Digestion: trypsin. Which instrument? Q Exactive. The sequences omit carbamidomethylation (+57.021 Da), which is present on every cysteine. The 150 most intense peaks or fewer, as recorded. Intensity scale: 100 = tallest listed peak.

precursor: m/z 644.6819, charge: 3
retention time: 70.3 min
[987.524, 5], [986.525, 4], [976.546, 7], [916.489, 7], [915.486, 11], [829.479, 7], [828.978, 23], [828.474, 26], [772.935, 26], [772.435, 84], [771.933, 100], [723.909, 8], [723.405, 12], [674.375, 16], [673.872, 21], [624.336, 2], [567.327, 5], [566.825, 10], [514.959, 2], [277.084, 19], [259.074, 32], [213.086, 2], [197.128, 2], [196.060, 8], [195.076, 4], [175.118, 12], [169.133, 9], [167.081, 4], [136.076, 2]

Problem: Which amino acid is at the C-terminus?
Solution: Arginine, R.

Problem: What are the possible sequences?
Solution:
  EM(+15.99)LPVVDRPSIEYIVR: secure

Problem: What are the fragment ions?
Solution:
175.118  y1 +R
976.546  y8
566.825  y9++ +R
624.336  y10++ +D
673.872  y11++ +V
723.405  y12++ +V
771.933  y13++ +P
514.959  y13+++
828.474  y14++ +L
277.084  b2 +EM(+15.99)
213.086  b2-CH4SO
259.074  b2-H2O
169.133  internal PV-CO
197.128  internal PV
567.327  internal PVVDR
136.076  imm Y
674.375  y11++ isotope
723.909  y12++ isotope
772.435  y13++ isotope
772.935  y13++ 2nd isotope
828.978  y14++ isotope
829.479  y14++ 2nd isotope